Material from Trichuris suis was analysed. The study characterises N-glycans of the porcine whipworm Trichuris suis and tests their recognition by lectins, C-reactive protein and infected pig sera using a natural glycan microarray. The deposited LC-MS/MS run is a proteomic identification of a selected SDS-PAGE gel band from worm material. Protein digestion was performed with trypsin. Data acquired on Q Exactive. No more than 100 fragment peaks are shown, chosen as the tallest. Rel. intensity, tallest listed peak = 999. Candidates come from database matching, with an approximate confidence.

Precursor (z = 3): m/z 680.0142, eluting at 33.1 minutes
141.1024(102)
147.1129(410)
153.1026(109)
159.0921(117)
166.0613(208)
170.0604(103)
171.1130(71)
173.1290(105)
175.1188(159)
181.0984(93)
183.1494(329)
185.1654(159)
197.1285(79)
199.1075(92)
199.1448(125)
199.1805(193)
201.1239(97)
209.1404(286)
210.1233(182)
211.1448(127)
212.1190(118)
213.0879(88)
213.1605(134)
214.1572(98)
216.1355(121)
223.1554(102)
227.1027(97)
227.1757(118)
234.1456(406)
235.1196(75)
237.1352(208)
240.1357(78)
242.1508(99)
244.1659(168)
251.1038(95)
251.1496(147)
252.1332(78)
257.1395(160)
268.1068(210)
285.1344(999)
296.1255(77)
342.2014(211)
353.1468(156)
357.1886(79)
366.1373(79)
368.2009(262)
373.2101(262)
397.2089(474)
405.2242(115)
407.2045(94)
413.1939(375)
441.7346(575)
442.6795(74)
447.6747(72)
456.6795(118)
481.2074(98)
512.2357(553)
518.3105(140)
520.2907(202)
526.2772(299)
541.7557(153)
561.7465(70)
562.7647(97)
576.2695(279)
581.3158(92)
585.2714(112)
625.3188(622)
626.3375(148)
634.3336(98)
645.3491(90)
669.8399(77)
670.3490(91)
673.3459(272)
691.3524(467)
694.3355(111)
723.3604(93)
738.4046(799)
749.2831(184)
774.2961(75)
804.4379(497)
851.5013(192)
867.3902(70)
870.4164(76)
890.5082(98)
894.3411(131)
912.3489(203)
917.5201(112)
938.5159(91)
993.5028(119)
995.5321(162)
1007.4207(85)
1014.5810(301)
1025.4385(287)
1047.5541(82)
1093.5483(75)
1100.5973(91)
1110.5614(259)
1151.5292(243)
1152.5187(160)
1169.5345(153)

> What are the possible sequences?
{"FHQLFGTPDGSILIDYSK": "99%"}

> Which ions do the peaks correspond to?
y1 = 147.11, y3 2+ = 199.11, y2-H2O = 216.14, y2 = 234.15, a2 = 257.14, b2 = 285.13, int(LID) = 342.20, y3 = 397.21, b7-H2O 2+ = 407.20, b3 = 413.19, y4 = 512.24, b4 = 526.28, b10-H2O 2+ = 541.76, b11-H2O 2+ = 585.27, y5 = 625.32, a5 = 645.35, b5 = 673.35, y6 = 738.40, y8 = 938.52, y9 = 995.53, y10-NH3 = 1093.55, y10 = 1110.56, b11-H2O = 1169.53

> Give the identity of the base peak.
m/z 285.1344: b2, the first 2 residues (FH), charge 1+.

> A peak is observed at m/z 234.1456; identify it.
The ion y2 gives the peak at m/z 234.1456; it corresponds to the last 2 residues (SK), charge 1+.

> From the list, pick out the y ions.
y1, y2, y3, y4, y5, y6, y8, y9 and y10.

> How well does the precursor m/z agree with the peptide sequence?
Computed m/z 680.0142, giving 0.0 ppm error.